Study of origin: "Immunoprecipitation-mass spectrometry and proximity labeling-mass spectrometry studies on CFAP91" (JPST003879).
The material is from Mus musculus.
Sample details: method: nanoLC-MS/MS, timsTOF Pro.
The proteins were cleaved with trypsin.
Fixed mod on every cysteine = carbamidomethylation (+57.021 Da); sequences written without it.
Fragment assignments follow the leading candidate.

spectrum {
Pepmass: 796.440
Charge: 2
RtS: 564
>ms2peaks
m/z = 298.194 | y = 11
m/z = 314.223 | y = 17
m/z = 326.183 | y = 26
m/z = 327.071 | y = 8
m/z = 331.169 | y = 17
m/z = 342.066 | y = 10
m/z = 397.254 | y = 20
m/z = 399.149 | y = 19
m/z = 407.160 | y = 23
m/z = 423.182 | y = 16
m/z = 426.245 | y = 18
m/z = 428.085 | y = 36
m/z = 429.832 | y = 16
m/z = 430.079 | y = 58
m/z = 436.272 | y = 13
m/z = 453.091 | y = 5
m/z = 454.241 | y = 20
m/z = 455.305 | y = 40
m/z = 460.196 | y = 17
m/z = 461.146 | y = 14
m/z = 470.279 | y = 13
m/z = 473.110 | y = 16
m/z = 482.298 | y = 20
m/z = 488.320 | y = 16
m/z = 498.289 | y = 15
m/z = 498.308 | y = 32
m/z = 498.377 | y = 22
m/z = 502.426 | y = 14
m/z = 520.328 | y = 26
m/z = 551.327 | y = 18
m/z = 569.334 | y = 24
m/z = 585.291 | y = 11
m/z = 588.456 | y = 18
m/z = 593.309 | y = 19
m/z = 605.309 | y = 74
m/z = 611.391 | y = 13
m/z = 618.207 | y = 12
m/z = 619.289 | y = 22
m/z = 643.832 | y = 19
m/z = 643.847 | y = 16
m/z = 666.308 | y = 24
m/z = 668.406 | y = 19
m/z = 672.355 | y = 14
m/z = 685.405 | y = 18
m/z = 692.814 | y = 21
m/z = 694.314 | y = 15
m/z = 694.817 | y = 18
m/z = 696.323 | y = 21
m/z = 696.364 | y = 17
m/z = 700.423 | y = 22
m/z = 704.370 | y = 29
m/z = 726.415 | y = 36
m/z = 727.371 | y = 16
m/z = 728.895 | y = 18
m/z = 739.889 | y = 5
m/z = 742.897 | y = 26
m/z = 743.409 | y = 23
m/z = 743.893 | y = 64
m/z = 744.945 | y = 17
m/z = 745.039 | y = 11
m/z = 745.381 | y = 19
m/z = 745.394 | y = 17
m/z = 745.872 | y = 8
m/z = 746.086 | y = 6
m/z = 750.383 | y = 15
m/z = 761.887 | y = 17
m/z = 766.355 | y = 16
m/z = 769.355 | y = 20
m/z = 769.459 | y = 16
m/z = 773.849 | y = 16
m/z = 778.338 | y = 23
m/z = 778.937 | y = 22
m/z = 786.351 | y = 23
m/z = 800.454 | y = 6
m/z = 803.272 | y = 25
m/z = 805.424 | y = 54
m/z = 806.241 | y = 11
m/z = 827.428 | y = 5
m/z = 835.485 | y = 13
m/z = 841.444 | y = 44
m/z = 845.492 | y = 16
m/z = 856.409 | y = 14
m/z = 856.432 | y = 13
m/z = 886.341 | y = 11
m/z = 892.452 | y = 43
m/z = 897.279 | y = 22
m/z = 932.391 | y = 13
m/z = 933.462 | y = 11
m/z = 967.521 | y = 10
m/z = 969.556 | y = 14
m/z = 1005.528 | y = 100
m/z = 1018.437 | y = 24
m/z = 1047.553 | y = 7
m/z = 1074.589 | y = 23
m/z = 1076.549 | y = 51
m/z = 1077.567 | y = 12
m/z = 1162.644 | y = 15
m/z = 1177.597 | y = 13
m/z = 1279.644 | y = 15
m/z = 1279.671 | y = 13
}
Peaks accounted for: y6 (605.31), y7 (704.37), y8 (805.42), y9 (892.45), y10 (1005.53), y11 (1076.55), y12 (1177.60), b7 (700.42), b11 (1074.59), b5-H2O (498.29), b6-H2O (569.33), b8-H2O (769.46), b10-H2O (969.56)
ID: VLTTTALSTVSSGAQR, probability 99%
Modified residues: none
Theoretical neutral mass: 1590.8577 Da
Neutral mass: 1590.865 Da
Order not fixed by the main ion series: V1-T4, S12-R16